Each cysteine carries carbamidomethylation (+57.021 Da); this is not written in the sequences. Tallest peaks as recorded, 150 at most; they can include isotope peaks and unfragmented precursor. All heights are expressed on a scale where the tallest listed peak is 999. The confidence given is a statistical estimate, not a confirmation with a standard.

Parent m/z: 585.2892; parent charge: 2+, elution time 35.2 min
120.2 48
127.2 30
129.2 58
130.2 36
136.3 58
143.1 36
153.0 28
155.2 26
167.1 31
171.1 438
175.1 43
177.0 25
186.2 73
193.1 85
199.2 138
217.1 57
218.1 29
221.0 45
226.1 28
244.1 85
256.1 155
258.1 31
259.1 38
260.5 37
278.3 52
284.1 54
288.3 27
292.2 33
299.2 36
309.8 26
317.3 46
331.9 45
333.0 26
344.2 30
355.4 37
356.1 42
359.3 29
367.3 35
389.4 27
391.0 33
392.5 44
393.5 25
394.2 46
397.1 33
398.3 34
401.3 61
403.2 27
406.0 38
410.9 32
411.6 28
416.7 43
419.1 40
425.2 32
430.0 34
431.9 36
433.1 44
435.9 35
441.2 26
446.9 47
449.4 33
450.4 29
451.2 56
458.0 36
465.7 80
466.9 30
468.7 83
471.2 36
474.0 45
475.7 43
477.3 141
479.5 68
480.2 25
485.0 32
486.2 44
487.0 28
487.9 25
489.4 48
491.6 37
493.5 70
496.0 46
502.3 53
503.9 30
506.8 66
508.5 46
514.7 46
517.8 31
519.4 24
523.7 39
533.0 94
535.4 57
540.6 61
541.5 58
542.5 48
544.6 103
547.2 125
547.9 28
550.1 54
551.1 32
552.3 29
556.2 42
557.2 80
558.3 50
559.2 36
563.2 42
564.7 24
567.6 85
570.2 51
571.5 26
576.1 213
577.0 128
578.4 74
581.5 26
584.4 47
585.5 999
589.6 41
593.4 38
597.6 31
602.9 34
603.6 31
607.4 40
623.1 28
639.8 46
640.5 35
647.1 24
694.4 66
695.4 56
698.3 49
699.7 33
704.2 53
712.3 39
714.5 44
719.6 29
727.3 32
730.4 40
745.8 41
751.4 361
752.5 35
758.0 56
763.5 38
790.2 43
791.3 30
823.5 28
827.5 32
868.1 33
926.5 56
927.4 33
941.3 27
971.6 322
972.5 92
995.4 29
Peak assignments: 171.1 = a_2, 751.4 = y_7, 971.6 = y_9, 576.1 = precursor-H2O^2+, 256.1 = b_3, 477.3 = y_9-H2O^2+, 199.2 = b_2, 547.2 = y_5, 972.5 = y_9 iso1, 694.4 = y_6, 401.3 = b_4-H2O, 136.3 = Imm-Y, 120.2 = Imm-F, 433.1 = y_4, 175.1 = y_1, 419.1 = b_4, 752.5 = y_7 iso1, 995.4 = b_10
Likeliest peptide: VVGYGFNSNGR
Certainty: very high
Formula: C51H76N16O16 | Intensity explained: 27% | Bond coverage: 7 of 10 | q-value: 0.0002 | From protein: Mandelate racemase/muconate lactonizing enzyme family protein (KEC54_02230, A0AAX3WGL4) | Protein positions: 45-55 | Species: Methylorubrum extorquens | Order taken from the database: S8-G10

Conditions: Taxonomy: Methylorubrum extorquens PA1. The sample: strain: PA1; material: bacterial cells; setting: in planta (Arabidopsis thaliana phyllosphere). The digestion used trypsin. Acquired on Orbitrap Fusion with HCD. MS2 resolution: low (0.5 m/z tolerance).